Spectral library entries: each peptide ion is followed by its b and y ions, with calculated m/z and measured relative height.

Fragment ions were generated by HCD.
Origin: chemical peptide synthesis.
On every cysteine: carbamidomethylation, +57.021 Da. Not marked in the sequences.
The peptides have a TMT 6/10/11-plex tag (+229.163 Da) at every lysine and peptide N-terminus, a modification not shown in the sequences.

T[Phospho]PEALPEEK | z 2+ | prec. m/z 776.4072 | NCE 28
<mz>1141.630</mz><i>9302</i> [y8] | <mz>1047.496</mz><i>200</i> [b7] | <mz>915.535</mz><i>1100</i> [y6] | <mz>844.498</mz><i>1000</i> [y5] | <mz>821.401</mz><i>1500</i> [b5] | <mz>731.414</mz><i>4800</i> [y4] | <mz>708.317</mz><i>800</i> [b4] | <mz>637.280</mz><i>500</i> [b3] |
<mz>505.318</mz><i>800</i> [y2] | <mz>411.184</mz><i>10000</i> [b1] | <mz>376.276</mz><i>1300</i> [y1]

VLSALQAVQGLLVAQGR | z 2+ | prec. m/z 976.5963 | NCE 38
<mz>1623.954</mz><i>5498</i> [y16] | <mz>1592.994</mz><i>100</i> [b14] | <mz>1521.957</mz><i>400</i> [b13] | <mz>1510.870</mz><i>5000</i> [y15] | <mz>1423.838</mz><i>2900</i> [y14] | <mz>1422.888</mz><i>700</i> [b12] | <mz>1352.801</mz><i>3799</i> [y13] | <mz>1309.804</mz><i>900</i> [b11] |
<mz>1239.717</mz><i>4600</i> [y12] | <mz>1196.720</mz><i>1100</i> [b10] | <mz>1139.699</mz><i>1100</i> [b9] | <mz>1111.658</mz><i>4900</i> [y11] | <mz>1040.621</mz><i>3201</i> [y10] | <mz>1011.640</mz><i>2900</i> [b8] | <mz>941.553</mz><i>3201</i> [y9] | <mz>912.572</mz><i>4600</i> [b7] |
<mz>841.534</mz><i>4800</i> [b6] | <mz>813.494</mz><i>3000</i> [y8] | <mz>756.473</mz><i>500</i> [y7] | <mz>713.476</mz><i>4700</i> [b5] | <mz>643.389</mz><i>1300</i> [y6] | <mz>600.392</mz><i>6602</i> [b4] | <mz>529.355</mz><i>5601</i> [b3] | <mz>442.323</mz><i>5898</i> [b2] |
<mz>431.236</mz><i>2600</i> [y4] | <mz>360.199</mz><i>1000</i> [y3] | <mz>329.239</mz><i>10000</i> [b1] | <mz>232.140</mz><i>900</i> [y2] | <mz>175.119</mz><i>1600</i> [y1]

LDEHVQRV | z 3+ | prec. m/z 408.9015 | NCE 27
<mz>724.383</mz><i>700</i> [b4] | <mz>638.373</mz><i>300</i> [y5] | <mz>587.324</mz><i>4500</i> [b3] | <mz>501.314</mz><i>6602</i> [y4] | <mz>476.258</mz><i>200</i> [b6^2] | <mz>458.281</mz><i>10000</i> [b2] | <mz>441.725</mz><i>200</i> [y7^2] | <mz>412.229</mz><i>700</i> [b5^2] |
<mz>402.246</mz><i>7402</i> [y3] | <mz>384.212</mz><i>6001</i> [y6^2] | <mz>362.695</mz><i>5698</i> [b4^2] | <mz>343.254</mz><i>400</i> [b1] | <mz>319.690</mz><i>2900</i> [y5^2] | <mz>274.187</mz><i>600</i> [y2] | <mz>251.161</mz><i>200</i> [y4^2]

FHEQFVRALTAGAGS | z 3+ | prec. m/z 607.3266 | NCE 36
<mz>1049.574</mz><i>200</i> [y11] | <mz>1017.536</mz><i>200</i> [b6] | <mz>918.467</mz><i>100</i> [b5] | <mz>902.505</mz><i>100</i> [y10] | <mz>857.965</mz><i>800</i> [b14^2] | <mz>829.454</mz><i>1600</i> [b13^2] | <mz>803.437</mz><i>100</i> [y9] | <mz>793.936</mz><i>10000</i> [b12^2] |
<mz>771.399</mz><i>300</i> [b4] | <mz>765.425</mz><i>1899</i> [b11^2] | <mz>729.906</mz><i>2600</i> [b10^2] | <mz>679.383</mz><i>1400</i> [b9^2] | <mz>643.340</mz><i>900</i> [b3] | <mz>622.841</mz><i>700</i> [b8^2] | <mz>587.322</mz><i>900</i> [b7^2] | <mz>514.298</mz><i>1400</i> [b2] |
<mz>509.271</mz><i>200</i> [b6^2] | <mz>459.737</mz><i>500</i> [b5^2] | <mz>386.203</mz><i>1200</i> [b4^2] | <mz>377.239</mz><i>1400</i> [b1] | <mz>322.174</mz><i>500</i> [b3^2] | <mz>291.130</mz><i>200</i> [y4] | <mz>257.652</mz><i>400</i> [b2^2] | <mz>234.108</mz><i>200</i> [y3] |
<mz>163.071</mz><i>3501</i> [y2] | <mz>106.050</mz><i>3101</i> [y1]

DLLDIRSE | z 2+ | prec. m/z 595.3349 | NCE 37
<mz>845.473</mz><i>1000</i> [y7] | <mz>799.476</mz><i>500</i> [b5] | <mz>732.389</mz><i>200</i> [y6] | <mz>686.392</mz><i>9399</i> [b4] | <mz>619.305</mz><i>200</i> [y5] | <mz>571.365</mz><i>1300</i> [b3] | <mz>521.808</mz><i>100</i> [b7^2] | <mz>504.278</mz><i>10000</i> [y4] |
<mz>478.292</mz><i>600</i> [b6^2] | <mz>458.281</mz><i>1400</i> [b2] | <mz>391.194</mz><i>300</i> [y3] | <mz>345.197</mz><i>1600</i> [b1] | <mz>235.092</mz><i>600</i> [y2] | <mz>148.060</mz><i>300</i> [y1]

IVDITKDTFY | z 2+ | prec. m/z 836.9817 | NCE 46
<mz>1116.614</mz><i>200</i> [y7] | <mz>1003.530</mz><i>200</i> [y6] | <mz>902.482</mz><i>400</i> [y5] | <mz>771.481</mz><i>500</i> [b5] | <mz>670.434</mz><i>1000</i> [b4] | <mz>622.387</mz><i>500</i> [b7^2] | <mz>557.350</mz><i>10000</i> [b3] | <mz>442.323</mz><i>1899</i> [b2] |
<mz>343.254</mz><i>6001</i> [b1] | <mz>329.150</mz><i>100</i> [y2]

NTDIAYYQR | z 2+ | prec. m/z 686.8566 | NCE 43
<mz>1029.500</mz><i>300</i> [y8] | <mz>928.452</mz><i>500</i> [y7] | <mz>907.472</mz><i>1500</i> [b6] | <mz>813.425</mz><i>3899</i> [y6] | <mz>744.409</mz><i>6001</i> [b5] | <mz>700.341</mz><i>1100</i> [y5] | <mz>673.372</mz><i>4299</i> [b4] | <mz>629.304</mz><i>600</i> [y4] |
<mz>560.288</mz><i>10000</i> [b3] | <mz>515.254</mz><i>300</i> [y8^2] | <mz>466.241</mz><i>900</i> [y3] | <mz>445.261</mz><i>700</i> [b2] | <mz>344.213</mz><i>2000</i> [b1] | <mz>303.178</mz><i>1000</i> [y2] | <mz>175.119</mz><i>5801</i> [y1]

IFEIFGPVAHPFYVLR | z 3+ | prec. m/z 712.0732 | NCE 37
<mz>1402.763</mz><i>300</i> [y12] | <mz>1255.695</mz><i>700</i> [y11] | <mz>1203.698</mz><i>1200</i> [b9] | <mz>1198.673</mz><i>600</i> [y10] | <mz>1132.660</mz><i>1100</i> [b8] | <mz>1101.620</mz><i>500</i> [y9] | <mz>1033.592</mz><i>100</i> [b7] | <mz>1002.552</mz><i>1500</i> [y8] |
<mz>936.539</mz><i>5400</i> [b6] | <mz>931.515</mz><i>2200</i> [y7] | <mz>879.518</mz><i>2100</i> [b5] | <mz>874.474</mz><i>100</i> [b13^2] | <mz>794.456</mz><i>10000</i> [y6] | <mz>792.942</mz><i>100</i> [b12^2] | <mz>732.449</mz><i>3899</i> [b4] | <mz>697.403</mz><i>800</i> [y5] |
<mz>670.882</mz><i>300</i> [b10^2] | <mz>628.351</mz><i>300</i> [y11^2] | <mz>619.365</mz><i>3899</i> [b3] | <mz>599.840</mz><i>300</i> [y10^2] | <mz>550.335</mz><i>600</i> [y4] | <mz>490.323</mz><i>600</i> [b2] | <mz>466.261</mz><i>400</i> [y7^2] | <mz>397.732</mz><i>400</i> [y6^2] |
<mz>387.271</mz><i>200</i> [y3] | <mz>343.254</mz><i>800</i> [b1] | <mz>288.203</mz><i>200</i> [y2] | <mz>175.119</mz><i>1100</i> [y1]

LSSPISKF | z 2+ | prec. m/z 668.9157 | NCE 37
<mz>994.577</mz><i>9600</i> [y7] | <mz>907.545</mz><i>3701</i> [y6] | <mz>820.513</mz><i>10000</i> [y5] | <mz>814.487</mz><i>2200</i> [b6] | <mz>727.455</mz><i>3501</i> [b5] | <mz>723.460</mz><i>600</i> [y4] | <mz>610.376</mz><i>4500</i> [y3] | <mz>586.376</mz><i>4299</i> [b7^2] |
<mz>523.344</mz><i>2600</i> [y2] | <mz>517.318</mz><i>6099</i> [b3] | <mz>430.286</mz><i>3999</i> [b2] | <mz>343.254</mz><i>8198</i> [b1] | <mz>166.086</mz><i>1200</i> [y1]

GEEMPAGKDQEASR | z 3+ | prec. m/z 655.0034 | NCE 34
<mz>1287.685</mz><i>200</i> [y10] | <mz>894.946</mz><i>1600</i> [b13^2] | <mz>851.430</mz><i>900</i> [b12^2] | <mz>844.407</mz><i>200</i> [b6] | <mz>838.909</mz><i>300</i> [y13^2] | <mz>815.911</mz><i>3101</i> [b11^2] | <mz>774.388</mz><i>900</i> [y12^2] | <mz>751.390</mz><i>900</i> [b10^2] |
<mz>709.867</mz><i>2100</i> [y11^2] | <mz>705.316</mz><i>500</i> [y6] | <mz>687.360</mz><i>10000</i> [b9^2] | <mz>676.317</mz><i>3201</i> [b4] | <mz>644.346</mz><i>3601</i> [y10^2] | <mz>629.847</mz><i>1500</i> [b8^2] | <mz>595.820</mz><i>100</i> [y9^2] | <mz>590.289</mz><i>6001</i> [y5] |
<mz>560.301</mz><i>800</i> [y8^2] | <mz>545.277</mz><i>3201</i> [b3] | <mz>531.791</mz><i>400</i> [y7^2] | <mz>462.231</mz><i>200</i> [y4] | <mz>416.234</mz><i>1100</i> [b2] | <mz>333.188</mz><i>2700</i> [y3] | <mz>287.192</mz><i>400</i> [b1] | <mz>262.151</mz><i>400</i> [y2] |
<mz>175.119</mz><i>4099</i> [y1]

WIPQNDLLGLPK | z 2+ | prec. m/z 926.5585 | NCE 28
<mz>1436.867</mz><i>300</i> [y11] | <mz>1379.788</mz><i>1300</i> [b10] | <mz>1323.783</mz><i>3701</i> [y10] | <mz>1266.704</mz><i>400</i> [b9] | <mz>1209.683</mz><i>600</i> [b8] | <mz>1098.672</mz><i>200</i> [y8] | <mz>1096.599</mz><i>300</i> [b7] | <mz>983.515</mz><i>1200</i> [b6] |
<mz>869.602</mz><i>1600</i> [y6] | <mz>868.488</mz><i>300</i> [b5] | <mz>756.518</mz><i>600</i> [y5] | <mz>754.445</mz><i>200</i> [b4] | <mz>718.937</mz><i>900</i> [y11^2] | <mz>662.395</mz><i>800</i> [y10^2] | <mz>643.434</mz><i>1600</i> [y4] | <mz>626.386</mz><i>100</i> [b3] |
<mz>586.413</mz><i>400</i> [y3] | <mz>529.334</mz><i>10000</i> [b2] | <mz>473.328</mz><i>6699</i> [y2] | <mz>416.250</mz><i>2700</i> [b1] | <mz>376.276</mz><i>200</i> [y1]